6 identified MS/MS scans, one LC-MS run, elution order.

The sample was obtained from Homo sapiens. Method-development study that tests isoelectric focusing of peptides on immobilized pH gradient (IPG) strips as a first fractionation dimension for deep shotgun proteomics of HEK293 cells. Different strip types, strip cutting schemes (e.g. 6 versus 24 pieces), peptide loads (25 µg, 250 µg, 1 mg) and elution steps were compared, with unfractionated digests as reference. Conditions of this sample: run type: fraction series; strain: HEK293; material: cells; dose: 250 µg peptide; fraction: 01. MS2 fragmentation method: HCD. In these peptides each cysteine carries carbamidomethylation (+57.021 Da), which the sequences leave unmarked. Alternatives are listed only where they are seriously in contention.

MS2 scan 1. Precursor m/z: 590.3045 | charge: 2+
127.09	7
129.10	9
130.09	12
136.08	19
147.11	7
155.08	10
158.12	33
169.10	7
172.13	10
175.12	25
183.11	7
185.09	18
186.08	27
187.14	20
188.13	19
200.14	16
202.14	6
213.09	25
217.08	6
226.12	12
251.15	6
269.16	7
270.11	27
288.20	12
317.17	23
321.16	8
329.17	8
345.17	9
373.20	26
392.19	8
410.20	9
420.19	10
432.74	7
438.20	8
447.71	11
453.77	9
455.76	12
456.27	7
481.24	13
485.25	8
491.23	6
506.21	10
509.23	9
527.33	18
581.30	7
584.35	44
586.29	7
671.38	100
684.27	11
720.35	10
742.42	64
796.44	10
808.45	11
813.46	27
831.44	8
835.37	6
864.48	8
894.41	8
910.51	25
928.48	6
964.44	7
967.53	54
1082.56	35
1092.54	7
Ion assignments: int(GP-CO) at 127.09 | int(GP) at 155.08 | int(PA) at 169.10 | y1 at 175.12 | a2 at 185.09 | b2 at 213.09 | int(GPA) at 226.12 | b3 at 270.11 | y2 at 288.20 | a5 at 410.20 | b5-H2O at 420.19 | b5 at 438.20 | y10++ at 455.76 | a6 at 481.24 | b6-H2O at 491.23 | b6 at 509.23 | y5 at 527.33 | precursor-H2O++ at 581.30 | y6 at 584.35 | y7 at 671.38 | y8 at 742.42 | y9 at 813.46 | y10 at 910.51 | y11 at 967.53 | y12 at 1082.56
Likeliest peptide: PDGPAASGPAAIR
Probability: 99%

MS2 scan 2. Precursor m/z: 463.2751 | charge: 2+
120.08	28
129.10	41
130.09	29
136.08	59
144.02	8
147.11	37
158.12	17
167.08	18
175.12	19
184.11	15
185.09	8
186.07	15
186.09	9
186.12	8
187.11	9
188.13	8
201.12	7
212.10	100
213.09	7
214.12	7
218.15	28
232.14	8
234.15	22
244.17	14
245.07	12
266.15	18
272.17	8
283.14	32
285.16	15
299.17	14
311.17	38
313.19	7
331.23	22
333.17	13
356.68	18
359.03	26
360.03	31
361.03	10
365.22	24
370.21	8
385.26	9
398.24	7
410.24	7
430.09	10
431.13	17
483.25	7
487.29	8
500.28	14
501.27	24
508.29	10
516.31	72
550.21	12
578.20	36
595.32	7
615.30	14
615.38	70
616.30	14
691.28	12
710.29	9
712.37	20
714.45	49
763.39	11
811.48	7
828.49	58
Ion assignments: y1-H2O at 129.10 | y1-NH3 at 130.09 | y1 at 147.11 | a2 at 184.11 | int(GQ) at 186.09 | int(NV-CO) at 186.12 | y2-NH3 at 201.12 | b2 at 212.10 | int(NV) at 214.12 | y2 at 218.15 | int(VGQ) at 285.16 | int(GQL) at 299.17 | b3 at 311.17 | int(NVV) at 313.19 | y3 at 331.23 | int(NVVG) at 370.21 | int(VGQL) at 398.24 | b4 at 410.24 | y5 at 516.31 | b6 at 595.32 | y6 at 615.38 | y7 at 714.45 | y8 at 828.49
Likeliest peptide: PNVVGQLAK
Probability: 99%

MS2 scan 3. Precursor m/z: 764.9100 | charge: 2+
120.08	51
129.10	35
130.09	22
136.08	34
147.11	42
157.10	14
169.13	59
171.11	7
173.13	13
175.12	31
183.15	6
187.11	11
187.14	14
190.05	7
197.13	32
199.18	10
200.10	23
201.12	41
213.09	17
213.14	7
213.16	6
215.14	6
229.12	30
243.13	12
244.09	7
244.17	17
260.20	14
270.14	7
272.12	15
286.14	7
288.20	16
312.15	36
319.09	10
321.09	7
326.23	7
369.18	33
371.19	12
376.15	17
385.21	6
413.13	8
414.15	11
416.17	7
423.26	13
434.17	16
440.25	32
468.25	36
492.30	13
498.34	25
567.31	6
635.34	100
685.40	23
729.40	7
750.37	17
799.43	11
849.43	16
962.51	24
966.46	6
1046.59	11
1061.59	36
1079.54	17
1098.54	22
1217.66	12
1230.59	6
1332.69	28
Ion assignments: y1-H2O at 129.10 | y1-NH3 at 130.09 | Imm-Y at 136.08 | y1 at 147.11 | int(GV) at 157.10 | a2 at 169.13 | b2 at 197.13 | int(DP) at 213.09 | int(VL) at 213.16 | y2 at 260.20 | int(VDG) at 272.12 | b3 at 312.15 | b4 at 369.18 | int(VDGV) at 371.19 | int(PDY) at 376.15 | y3 at 423.26 | a5 at 440.25 | b5 at 468.25 | b6 at 567.31 | y5 at 635.34 | y6 at 750.37 | y7 at 849.43 | y8 at 962.51 | y9 at 1061.59 | y11 at 1217.66 | y12 at 1332.69
Likeliest peptide: PVDGVVLVDPDYLK
Probability: 99%

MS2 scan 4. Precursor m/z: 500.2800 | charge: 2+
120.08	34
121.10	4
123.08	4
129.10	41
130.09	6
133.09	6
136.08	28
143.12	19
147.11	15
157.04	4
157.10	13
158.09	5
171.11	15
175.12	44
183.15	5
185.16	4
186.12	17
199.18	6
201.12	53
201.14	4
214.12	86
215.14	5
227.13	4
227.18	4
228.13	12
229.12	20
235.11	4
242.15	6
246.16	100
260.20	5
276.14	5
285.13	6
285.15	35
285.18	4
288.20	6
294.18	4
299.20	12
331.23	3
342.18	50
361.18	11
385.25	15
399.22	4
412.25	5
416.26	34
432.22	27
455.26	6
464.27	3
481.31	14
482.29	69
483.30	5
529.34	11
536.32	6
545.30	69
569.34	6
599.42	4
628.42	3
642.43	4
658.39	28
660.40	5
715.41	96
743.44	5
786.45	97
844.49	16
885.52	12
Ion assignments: int(VA-CO) at 143.12 | y1-NH3 at 158.09 | int(VA) at 171.11 | y1 at 175.12 | a2 at 186.12 | int(LL-CO) at 199.18 | b2 at 214.12 | int(LL) at 227.18 | int(VAG) at 228.13 | int(AGL) at 242.15 | y2 at 246.16 | b3 at 285.15 | b4 at 342.18 | y3 at 361.18 | y4 at 432.22 | b5 at 455.26 | y5 at 545.30 | y6 at 658.39 | y7 at 715.41 | y8 at 786.45 | y9 at 885.52
Likeliest peptide: [Carbamyl]-AVAGLLADAR
Probability: 99%

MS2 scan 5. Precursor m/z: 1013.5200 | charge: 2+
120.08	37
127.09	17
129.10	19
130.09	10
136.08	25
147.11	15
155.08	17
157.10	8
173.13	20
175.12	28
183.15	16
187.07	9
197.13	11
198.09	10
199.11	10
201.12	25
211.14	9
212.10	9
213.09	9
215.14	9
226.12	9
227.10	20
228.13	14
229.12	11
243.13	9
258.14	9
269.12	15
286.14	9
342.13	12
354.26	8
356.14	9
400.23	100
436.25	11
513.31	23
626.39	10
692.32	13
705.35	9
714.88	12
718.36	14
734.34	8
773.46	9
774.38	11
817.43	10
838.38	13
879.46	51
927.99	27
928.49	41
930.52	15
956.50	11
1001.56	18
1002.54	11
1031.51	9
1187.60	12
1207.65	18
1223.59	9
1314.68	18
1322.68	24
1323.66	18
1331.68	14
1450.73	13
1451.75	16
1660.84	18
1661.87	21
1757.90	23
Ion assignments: Imm-F at 120.08 | y1 at 175.12 | int(PAG) at 226.12 | b3 at 269.12 | y4 at 400.23 | int(PPIQ) at 436.25 | y5 at 513.31 | y6 at 626.39 | y7 at 773.46 | y16++ at 879.46 | y17++ at 927.99 | y17++ isotope at 928.49 | y18++ at 956.50 | y11 at 1207.65 | y12 at 1322.68 | y13 at 1450.73 | y13 isotope at 1451.75 | y15 at 1660.84 | y16 at 1757.90
Likeliest peptide: [Carbamyl]-AGPPPIQDGEFTFLLPAGR
Probability: 99%

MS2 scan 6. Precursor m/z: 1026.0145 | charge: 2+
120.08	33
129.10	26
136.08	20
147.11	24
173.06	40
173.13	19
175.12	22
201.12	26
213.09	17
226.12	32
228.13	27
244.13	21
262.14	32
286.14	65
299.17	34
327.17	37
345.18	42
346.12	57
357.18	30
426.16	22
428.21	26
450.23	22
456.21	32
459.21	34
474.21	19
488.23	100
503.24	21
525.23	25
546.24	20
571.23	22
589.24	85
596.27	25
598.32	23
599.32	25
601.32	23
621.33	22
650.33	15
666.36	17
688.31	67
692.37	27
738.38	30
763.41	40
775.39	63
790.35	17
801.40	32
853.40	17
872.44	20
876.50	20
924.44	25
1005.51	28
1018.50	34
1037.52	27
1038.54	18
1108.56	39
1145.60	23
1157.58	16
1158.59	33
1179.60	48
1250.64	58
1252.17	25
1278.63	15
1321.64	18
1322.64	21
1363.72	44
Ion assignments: y1-H2O at 129.10 | y1 at 147.11 | b2-H2O at 226.12 | b2 at 244.13 | y2 at 262.14 | b3-H2O at 327.17 | b3 at 345.18 | int(TED) at 346.12 | b4-H2O at 456.21 | int(LTED) at 459.21 | b4 at 474.21 | y4 at 488.23 | b5-H2O at 571.23 | b5 at 589.24 | y5 at 601.32 | b6 at 688.31 | y6 at 738.38 | b7 at 801.40 | y7 at 853.40 | b8 at 872.44 | y8 at 924.44 | y9 at 1037.52 | y10 at 1108.56 | y11 at 1179.60 | y12 at 1250.64 | y13 at 1363.72
Likeliest peptide: [Carbamyl]-SLTEDVLAAALADHLPEDK
Probability: 99%